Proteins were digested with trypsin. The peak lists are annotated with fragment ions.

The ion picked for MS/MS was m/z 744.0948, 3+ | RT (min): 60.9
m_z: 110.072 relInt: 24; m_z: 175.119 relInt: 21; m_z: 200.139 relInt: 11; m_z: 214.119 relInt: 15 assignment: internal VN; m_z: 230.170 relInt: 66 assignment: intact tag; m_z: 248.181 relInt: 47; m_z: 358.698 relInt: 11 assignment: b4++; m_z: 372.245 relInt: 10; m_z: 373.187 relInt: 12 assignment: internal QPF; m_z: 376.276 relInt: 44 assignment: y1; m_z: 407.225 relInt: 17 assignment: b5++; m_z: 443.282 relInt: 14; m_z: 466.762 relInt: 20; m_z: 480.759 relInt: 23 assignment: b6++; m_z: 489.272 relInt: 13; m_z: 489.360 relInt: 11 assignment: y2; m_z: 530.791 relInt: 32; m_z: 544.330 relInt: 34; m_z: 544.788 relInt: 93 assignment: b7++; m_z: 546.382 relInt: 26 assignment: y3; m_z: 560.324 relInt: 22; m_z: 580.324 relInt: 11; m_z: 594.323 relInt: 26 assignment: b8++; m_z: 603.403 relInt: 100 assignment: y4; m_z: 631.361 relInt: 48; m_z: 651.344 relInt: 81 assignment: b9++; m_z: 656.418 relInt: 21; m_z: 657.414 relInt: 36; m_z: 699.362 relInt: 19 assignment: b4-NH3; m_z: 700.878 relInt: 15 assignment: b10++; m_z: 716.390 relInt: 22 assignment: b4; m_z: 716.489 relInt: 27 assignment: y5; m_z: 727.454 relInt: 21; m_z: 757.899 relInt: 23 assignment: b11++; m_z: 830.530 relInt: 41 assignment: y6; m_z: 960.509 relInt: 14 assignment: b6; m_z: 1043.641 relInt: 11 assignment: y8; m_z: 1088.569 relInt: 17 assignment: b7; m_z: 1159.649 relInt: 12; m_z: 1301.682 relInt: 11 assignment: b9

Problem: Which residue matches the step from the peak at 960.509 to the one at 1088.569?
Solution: The step is 128.060; glutamine (Q) has residue mass 128.059 and matches it.

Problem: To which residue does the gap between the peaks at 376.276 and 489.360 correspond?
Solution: That is a gap of 113.084, so it matches leucine or isoleucine (L/I) (residue mass 113.084).

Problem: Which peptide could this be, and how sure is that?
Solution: [TMT6plex]-RDSQPFQVNVNLGGLK[TMT6plex] (prob. 99%)

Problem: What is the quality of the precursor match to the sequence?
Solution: The expected m/z is 744.0951, making the error -0.4 ppm.

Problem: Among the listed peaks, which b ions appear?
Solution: b4, b5, b6, b7, b8, b9, b10 and b11.

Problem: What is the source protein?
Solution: Uncharacterized protein (Synpcc7942_0317, Q31RH0), residues 123 to 138 (other genes whose proteins hold it: 1).